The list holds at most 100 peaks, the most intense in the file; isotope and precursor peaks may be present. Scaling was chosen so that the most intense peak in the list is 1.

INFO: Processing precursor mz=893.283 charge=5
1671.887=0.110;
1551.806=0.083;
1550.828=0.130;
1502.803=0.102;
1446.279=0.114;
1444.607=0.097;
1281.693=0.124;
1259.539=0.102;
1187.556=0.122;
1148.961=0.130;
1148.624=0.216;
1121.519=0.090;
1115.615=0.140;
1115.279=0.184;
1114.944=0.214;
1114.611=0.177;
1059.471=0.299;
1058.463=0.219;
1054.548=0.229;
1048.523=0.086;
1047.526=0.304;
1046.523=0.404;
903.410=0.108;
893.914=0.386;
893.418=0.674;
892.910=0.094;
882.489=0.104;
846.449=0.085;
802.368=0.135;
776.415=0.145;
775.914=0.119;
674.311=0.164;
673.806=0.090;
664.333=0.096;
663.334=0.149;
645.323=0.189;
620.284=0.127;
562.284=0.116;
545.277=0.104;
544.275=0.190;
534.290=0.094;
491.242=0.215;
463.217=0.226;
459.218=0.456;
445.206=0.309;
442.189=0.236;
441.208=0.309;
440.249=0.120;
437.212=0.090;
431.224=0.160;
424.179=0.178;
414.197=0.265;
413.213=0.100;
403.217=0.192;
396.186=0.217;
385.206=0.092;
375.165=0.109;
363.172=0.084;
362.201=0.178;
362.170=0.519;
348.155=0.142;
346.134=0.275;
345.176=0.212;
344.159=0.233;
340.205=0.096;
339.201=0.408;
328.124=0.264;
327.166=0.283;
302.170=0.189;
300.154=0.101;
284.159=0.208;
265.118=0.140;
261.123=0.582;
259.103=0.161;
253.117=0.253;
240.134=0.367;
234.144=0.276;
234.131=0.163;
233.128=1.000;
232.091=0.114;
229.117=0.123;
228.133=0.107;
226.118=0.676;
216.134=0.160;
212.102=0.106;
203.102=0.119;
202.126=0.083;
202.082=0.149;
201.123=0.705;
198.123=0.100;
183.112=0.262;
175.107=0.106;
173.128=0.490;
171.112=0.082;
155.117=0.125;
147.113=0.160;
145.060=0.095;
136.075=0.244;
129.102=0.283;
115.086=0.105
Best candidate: LSGSNPYTTVTPQIINSKWEKVQQLVPKRDHALLEEQSK
How sure: 90%
Molecular formula: C198H321N55O62; Matched intensity: 50%; Protein: Alpha-actinin-4 (ACTN4, O43707); Taxon: Homo sapiens; Stretches of unproven order: L1-S2, G3-S4, P6-T11, P12-V26, P27-K28, R29-D30, H31-A32
Labelled peaks: y1-H2O 129.102 | Imm-Y 136.075 | y1 147.113 | a2 173.128 | b2-H2O 183.112 | b2 201.123 | b2 isotope 202.126 | y2-H2O 216.134 | int. SGS 232.091 | y2 234.144 | b3-H2O 240.134 | int. GSN 259.103 | int. TTV-H2O 284.159 | int. TTV 302.170 | b4-H2O 327.166 | int. PQI 339.201 | int. PQI isotope 340.205 | int. PYT-H2O 344.159 | b4 345.176 | int. SGSN 346.134 | int. PYT 362.170 | y3 362.201 | int. PYT isotope 363.172 | int. NPY 375.165 | int. TTVT 403.217 | a5 431.224 | int. DHAL 437.212 | int. TPQI 440.249 | b5-H2O 441.208 | b5-NH3 442.189 | b5 459.218 | int. PYTT 463.217 | y4 491.242 | int. PYTTV 562.284 | y5 620.284 | y11 2+ 663.334 | y13 2+ 775.914 | y13 2+ isotope 776.415 | b8-H2O 802.368 | y7 846.449 | b9-H2O 903.410 | y9 1054.548 | y28 3+ 1114.611 | y28 3+ isotope 1114.944 | y28 3+ 2nd isotope 1115.279 | y28 3+ 3rd isotope 1115.615 | b34 3+ 1281.693 | y13 1550.828

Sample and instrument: Origin (species): Homo sapiens. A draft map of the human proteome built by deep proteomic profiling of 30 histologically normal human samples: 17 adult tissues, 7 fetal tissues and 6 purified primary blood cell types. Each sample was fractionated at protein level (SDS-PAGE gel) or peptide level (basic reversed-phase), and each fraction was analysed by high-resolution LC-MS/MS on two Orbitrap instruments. Recorded for this sample: clinical group: histologically normal; time: adult; material: rectum; extract: basic reversed-phase peptide fractionation; method: basic reversed-phase fractionation, LTQ Orbitrap Elite; fraction: 09. Protease used: trypsin. The data were collected using HCD fragmentation.